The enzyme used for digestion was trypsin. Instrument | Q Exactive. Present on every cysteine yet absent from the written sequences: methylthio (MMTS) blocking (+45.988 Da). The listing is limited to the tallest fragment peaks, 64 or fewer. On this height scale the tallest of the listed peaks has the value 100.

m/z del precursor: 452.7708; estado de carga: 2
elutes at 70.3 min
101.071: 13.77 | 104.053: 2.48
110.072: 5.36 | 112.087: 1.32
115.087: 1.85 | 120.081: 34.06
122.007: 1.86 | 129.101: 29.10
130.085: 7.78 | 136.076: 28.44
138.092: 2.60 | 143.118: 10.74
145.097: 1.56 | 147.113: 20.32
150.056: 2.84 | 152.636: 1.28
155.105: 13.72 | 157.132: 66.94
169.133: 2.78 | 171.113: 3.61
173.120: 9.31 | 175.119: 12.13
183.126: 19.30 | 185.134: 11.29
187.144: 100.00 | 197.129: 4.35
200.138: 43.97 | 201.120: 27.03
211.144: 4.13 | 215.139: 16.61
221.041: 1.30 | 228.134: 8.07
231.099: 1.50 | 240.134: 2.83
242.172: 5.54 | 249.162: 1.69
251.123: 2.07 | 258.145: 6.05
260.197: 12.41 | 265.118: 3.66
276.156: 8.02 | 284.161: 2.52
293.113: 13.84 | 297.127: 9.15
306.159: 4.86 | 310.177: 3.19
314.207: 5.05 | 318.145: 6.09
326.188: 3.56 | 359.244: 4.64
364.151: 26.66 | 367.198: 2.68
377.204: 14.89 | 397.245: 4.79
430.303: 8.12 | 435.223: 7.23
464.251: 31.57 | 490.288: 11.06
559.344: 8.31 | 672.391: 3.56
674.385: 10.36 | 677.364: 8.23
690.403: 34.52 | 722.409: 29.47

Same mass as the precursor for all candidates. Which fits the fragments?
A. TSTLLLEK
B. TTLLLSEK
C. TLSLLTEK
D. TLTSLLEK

C. Matches (b and y ions) = 2 for A, 2 for B, 6 for C and 4 for D.

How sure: 99%
Peak assignments: y1-H2O at 129.101, y1-NH3 at 130.085, y1 at 147.113, a2 at 187.144, b2-H2O at 197.129, b2 at 215.139, y2-H2O at 258.145, y2 at 276.156, b3-H2O at 284.161, int LSL at 314.207, y3 at 377.204, b4-H2O at 397.245, y4 at 490.288, y6-H2O at 672.391, y6 at 690.403